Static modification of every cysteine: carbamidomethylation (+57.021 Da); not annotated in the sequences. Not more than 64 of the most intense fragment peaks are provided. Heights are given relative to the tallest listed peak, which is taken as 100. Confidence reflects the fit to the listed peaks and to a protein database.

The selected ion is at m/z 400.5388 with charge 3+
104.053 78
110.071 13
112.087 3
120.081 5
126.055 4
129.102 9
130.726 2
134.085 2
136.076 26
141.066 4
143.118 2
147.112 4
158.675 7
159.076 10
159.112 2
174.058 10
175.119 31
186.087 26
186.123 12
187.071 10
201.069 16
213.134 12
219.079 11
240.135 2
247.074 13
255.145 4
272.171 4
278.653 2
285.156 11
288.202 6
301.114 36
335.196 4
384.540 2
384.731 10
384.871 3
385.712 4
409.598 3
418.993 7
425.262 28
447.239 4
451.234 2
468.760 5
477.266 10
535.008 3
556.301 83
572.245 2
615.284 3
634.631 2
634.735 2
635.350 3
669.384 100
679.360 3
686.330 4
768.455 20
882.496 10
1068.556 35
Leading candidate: MDANVLMHLR - 99%
Mods: none
Theoretical neutral mass: 1198.5951 Da
Explained intensity: 78%
Bonds covered: 9 of 9
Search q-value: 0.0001
Protein: tRNA (guanine(27)-N(2))-dimethyltransferase (TRMT1L, Q7Z2T5)
Residues: 356-365
Protein's organism: Homo sapiens
Order taken from the database: none
Interpreted peaks: 175.119 (y1), 288.202 (y2), 425.262 (y3), 213.134 (y3^2), 556.301 (y4), 278.653 (y4^2), 669.384 (y5), 335.196 (y5^2), 768.455 (y6), 384.731 (y6^2), 882.496 (y7), 477.266 (y8^2), 1068.556 (y9), 247.074 (b2), 468.760 (y8-NH3^2), 219.079 (a2), 159.076 (internal DA-CO), 186.087 (internal AN), 187.071 (internal DA), 285.156 (internal ANV), 301.114 (internal DAN), 104.053 (imm. M), 110.071 (imm. H), 112.087 (imm. R-NH3)

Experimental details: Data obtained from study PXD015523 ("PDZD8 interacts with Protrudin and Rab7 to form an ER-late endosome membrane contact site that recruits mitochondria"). Species: Homo sapiens. Sample conditions: strain: HCT116; material: cells; treatment: DSP crosslinking; extract: immunoprecipitation, on-bead tryptic digest. Protein digestion was performed with trypsin. Tandem mass spectra were obtained on Q Exactive Plus. The peak lists were processed by MaxQuant, which moves fragments of known charge to their 1+ m/z.